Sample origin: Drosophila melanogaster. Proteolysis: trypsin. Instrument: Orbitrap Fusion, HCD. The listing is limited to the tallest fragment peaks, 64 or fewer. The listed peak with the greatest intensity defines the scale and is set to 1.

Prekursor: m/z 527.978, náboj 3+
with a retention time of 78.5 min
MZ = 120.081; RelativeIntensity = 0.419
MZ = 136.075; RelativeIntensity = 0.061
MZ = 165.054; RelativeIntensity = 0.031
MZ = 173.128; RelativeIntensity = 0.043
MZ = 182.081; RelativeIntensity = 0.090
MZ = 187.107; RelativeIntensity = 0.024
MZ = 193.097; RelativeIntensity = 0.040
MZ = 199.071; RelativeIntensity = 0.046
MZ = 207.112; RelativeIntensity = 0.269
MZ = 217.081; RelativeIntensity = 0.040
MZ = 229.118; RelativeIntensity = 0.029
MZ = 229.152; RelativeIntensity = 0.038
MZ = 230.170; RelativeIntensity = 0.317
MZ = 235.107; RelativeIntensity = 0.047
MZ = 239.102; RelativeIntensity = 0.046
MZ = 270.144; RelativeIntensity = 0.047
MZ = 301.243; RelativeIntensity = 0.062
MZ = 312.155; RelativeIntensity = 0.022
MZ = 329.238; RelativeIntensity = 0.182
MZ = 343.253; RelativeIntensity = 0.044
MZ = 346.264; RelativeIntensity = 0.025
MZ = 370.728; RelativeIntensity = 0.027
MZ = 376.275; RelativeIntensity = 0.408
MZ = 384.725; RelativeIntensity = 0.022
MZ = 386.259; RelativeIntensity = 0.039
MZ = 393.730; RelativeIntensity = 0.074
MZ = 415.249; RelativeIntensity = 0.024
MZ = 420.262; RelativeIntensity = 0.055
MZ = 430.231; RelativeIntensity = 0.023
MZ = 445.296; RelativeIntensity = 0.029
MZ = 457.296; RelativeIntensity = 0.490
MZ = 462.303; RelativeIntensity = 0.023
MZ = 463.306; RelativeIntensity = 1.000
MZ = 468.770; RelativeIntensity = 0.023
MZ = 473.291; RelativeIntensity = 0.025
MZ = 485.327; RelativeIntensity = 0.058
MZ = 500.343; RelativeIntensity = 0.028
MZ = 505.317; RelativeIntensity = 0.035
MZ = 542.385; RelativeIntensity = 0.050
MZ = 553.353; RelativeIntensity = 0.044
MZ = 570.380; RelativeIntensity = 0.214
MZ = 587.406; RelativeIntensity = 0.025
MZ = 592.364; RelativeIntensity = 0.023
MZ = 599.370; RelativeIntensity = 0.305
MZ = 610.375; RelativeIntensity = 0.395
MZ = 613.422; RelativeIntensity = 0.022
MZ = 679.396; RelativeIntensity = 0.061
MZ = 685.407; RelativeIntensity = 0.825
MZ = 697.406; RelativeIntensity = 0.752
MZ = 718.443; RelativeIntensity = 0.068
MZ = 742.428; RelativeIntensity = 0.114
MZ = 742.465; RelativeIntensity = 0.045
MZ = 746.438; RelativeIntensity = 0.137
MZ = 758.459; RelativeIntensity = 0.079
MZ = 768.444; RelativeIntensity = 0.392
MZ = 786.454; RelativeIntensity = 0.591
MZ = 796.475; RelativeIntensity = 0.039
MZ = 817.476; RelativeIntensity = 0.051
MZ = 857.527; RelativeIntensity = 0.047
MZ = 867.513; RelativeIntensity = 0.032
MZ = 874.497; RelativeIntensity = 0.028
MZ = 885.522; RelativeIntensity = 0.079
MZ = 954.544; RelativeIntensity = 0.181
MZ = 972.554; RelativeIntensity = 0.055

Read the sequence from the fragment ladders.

A precursor at m/z 527.978 with charge 3+ means a neutral mass of 1580.912 Da.

Series: y; read from: C-terminus; start: water plus a proton (19.018):
y1 376.275: +357.257 = K(+229.16)
y2 463.306: +87.031 = S
y3 610.375: +147.069 = F
y4 697.406: +87.031 = S
y5 796.475: +99.069 = V
Remainder from the last y ion to MH+: 785.44 = a gap (residues unknown)

From the N-terminus, the b series, with one proton (1.007) as its origin:
b1 329.238: +328.231 = V with the terminal +229.16
b2 457.296: +128.058 = Q
b3 570.380: +113.084 = L/I
b4 685.407: +115.027 = D
b5 786.454: +101.047 = T
b6 885.522: +99.068 = V
b7 972.554: +87.032 = S
What remains between the final b ion and the whole peptide (MH+, less water)? 591.35 = a gap (residues unknown)

The match is the peptide (tmt)-VQLDTVSFSK(tmt). Its calculated mass is 1580.918 Da. Telling L from I takes more than these masses.

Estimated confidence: 99%
Peak labels:
- 120.081: imm. F
- 187.107: internal VS
- 199.071: internal DT-H2O
- 207.112: internal SF-CO
- 217.081: internal DT
- 229.118: internal LD
- 230.170: intact tag
- 235.107: internal SF
- 301.243: a1
- 329.238: b1
- 376.275: y1
- 445.296: y2-H2O
- 457.296: b2
- 463.306: y2
- 542.385: a3
- 553.353: b3-NH3
- 570.380: b3
- 592.364: y3-H2O
- 610.375: y3
- 679.396: y4-H2O
- 685.407: b4
- 697.406: y4
- 758.459: a5
- 768.444: b5-H2O
- 786.454: b5
- 796.475: y5
- 857.527: a6
- 867.513: b6-H2O
- 885.522: b6
- 954.544: b7-H2O
- 972.554: b7